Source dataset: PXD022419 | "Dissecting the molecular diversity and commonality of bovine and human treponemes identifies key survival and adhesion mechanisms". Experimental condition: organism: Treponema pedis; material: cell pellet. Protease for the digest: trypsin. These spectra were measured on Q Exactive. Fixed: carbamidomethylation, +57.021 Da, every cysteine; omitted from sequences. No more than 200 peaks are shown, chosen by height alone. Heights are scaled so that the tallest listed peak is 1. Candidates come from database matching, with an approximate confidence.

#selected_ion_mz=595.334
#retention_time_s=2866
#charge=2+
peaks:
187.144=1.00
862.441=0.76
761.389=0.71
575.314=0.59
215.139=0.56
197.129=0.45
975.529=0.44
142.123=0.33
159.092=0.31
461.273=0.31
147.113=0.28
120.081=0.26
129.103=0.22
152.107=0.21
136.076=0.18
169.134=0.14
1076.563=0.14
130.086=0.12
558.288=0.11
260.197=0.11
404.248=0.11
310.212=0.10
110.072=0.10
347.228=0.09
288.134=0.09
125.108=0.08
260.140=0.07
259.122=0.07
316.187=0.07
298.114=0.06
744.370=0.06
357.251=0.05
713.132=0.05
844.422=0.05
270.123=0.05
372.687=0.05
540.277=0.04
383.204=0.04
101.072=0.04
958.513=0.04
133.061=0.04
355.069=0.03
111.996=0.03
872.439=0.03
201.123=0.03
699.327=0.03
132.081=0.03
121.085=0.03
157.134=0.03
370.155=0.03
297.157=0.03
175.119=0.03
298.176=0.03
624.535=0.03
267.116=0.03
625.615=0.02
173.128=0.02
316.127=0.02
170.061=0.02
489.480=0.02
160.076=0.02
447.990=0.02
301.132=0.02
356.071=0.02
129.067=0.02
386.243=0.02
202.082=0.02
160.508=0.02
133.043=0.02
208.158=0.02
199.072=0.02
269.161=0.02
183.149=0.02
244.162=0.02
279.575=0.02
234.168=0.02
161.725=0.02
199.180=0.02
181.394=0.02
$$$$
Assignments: 147.113 [y1+]; 260.197 [y2+]; 347.228 [y3+]; 404.248 [y4+]; 461.273 [y5+]; 575.314 [y6+]; 761.389 [y7+]; 862.441 [y8+]; 975.529 [y9+]; 1076.563 [y10+]; 215.139 [b2+]; 129.103 [y1-H2O+]; 130.086 [y1-NH3+]; 386.243 [y4-H2O+]; 558.288 [y6-NH3+]; 744.370 [y7-NH3+]; 372.687 [y7-NH3++]; 844.422 [y8-H2O+]; 958.513 [y9-NH3+]; 197.129 [b2-H2O+]; 310.212 [b3-H2O+]; 187.144 [a2+]; 173.128 [internal SL-CO]; 201.123 [internal SL]; 202.082 [internal GGS]; 260.140 [internal TW-CO]; 270.123 [internal TW-H2O]; 288.134 [internal TW]; 298.176 [internal TLT-H2O]; 301.132 [internal WN]; 316.127 [internal NGGS]; 316.187 [internal TLT]; 159.092 [imm(W)]
Rank 1: LTLTWNGGSLK
Probability: 0.99
PTMs: none
Formula: C54H88N14O16
Bonds covered: 10 of 10
Protein match: Uncharacterized protein (TPHV1_310012, A0A0B7GV42)
Residues: 104-114
Measured neutral mass: 1188.653 Da
Residues the ladder does not order: none